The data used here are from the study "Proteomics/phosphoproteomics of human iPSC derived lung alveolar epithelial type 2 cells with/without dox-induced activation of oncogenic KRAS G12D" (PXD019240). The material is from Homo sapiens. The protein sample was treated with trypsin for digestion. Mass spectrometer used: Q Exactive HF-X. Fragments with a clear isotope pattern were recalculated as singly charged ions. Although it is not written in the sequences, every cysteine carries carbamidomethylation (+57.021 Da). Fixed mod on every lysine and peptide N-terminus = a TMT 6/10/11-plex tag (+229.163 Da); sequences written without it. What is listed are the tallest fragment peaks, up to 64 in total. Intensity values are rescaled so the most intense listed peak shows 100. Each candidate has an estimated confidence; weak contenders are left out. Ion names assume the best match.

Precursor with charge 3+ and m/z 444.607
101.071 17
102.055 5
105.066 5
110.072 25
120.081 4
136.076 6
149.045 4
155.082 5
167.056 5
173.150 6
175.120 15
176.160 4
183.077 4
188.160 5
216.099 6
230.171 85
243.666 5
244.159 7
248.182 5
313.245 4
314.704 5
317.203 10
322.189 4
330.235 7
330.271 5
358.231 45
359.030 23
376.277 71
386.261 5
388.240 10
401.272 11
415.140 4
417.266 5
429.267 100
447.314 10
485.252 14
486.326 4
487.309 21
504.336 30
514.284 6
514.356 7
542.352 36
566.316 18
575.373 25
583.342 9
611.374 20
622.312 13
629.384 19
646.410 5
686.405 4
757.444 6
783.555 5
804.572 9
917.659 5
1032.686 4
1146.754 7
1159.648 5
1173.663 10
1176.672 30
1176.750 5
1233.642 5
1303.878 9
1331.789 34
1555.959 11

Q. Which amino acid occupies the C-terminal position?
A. Lysine (K)

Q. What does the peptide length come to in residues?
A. The peptide has 8 residues.

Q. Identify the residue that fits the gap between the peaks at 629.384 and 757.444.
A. It works out to 128.060, which fits glutamine (Q) (residue mass 128.059).

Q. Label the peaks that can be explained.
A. 376.277 is y(1); 504.336 is y(2); 575.373 is y(3); 358.231 is b(1); 429.267 is b(2); 542.352 is b(3); 629.384 is b(4); 757.444 is b(5); 486.326 is y(2)-H2O; 487.309 is y(2)-NH3; 244.159 is y(2)-NH3++; 686.405 is y(4)-NH3; 611.374 is b(4)-H2O; 330.235 is a(1); 401.272 is a(2); 514.356 is a(3); 216.099 is int. SQ; 101.071 is imm. Q; 230.171 is tag ion

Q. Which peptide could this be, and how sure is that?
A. {"QALSQAQK": "99%"}